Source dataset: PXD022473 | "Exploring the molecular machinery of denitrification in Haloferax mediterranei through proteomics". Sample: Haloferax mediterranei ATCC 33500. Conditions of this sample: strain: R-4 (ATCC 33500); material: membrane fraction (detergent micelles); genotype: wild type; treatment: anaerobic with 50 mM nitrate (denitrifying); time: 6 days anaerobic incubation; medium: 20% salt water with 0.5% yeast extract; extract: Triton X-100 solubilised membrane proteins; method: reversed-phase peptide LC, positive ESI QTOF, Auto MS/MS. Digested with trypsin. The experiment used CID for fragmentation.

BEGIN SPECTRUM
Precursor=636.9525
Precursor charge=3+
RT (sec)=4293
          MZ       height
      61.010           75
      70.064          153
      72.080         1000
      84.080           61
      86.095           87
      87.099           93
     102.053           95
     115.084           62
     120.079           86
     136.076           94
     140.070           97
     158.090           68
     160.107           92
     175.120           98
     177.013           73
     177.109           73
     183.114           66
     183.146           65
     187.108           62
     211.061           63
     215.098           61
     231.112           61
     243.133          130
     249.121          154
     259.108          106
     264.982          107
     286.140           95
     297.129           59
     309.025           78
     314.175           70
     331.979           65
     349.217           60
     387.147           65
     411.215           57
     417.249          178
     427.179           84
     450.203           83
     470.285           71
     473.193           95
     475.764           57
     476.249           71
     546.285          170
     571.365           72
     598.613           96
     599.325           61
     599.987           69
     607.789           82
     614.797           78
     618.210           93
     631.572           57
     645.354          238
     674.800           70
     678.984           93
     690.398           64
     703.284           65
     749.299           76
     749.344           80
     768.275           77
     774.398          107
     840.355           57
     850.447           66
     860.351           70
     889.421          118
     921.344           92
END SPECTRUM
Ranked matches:
#1 EFEDDLGDVDEVELER: 0.99
Mods: none; Error: +4.4 ppm; Share of listed intensity explained: 47%; From protein: Aconitate hydratase (acnA, I3R1X8); Measured neutral mass: 1907.836 Da
Peak annotations: 72.080: immonium V, 645.354: y5, 417.249: y3, 546.285: y4, 249.121: a2, 243.133: internal EL, 889.421: y7, 774.398: y6, 259.108: b2-H2O, 175.120: y1, 286.140: internal DLG, 618.210: b5-H2O, 921.344: b8, 86.095: immonium L/I, 120.079: immonium F, 749.299: b6, 314.175: y5-H2O^2, 158.090: y1-NH3, 387.147: internal GDVD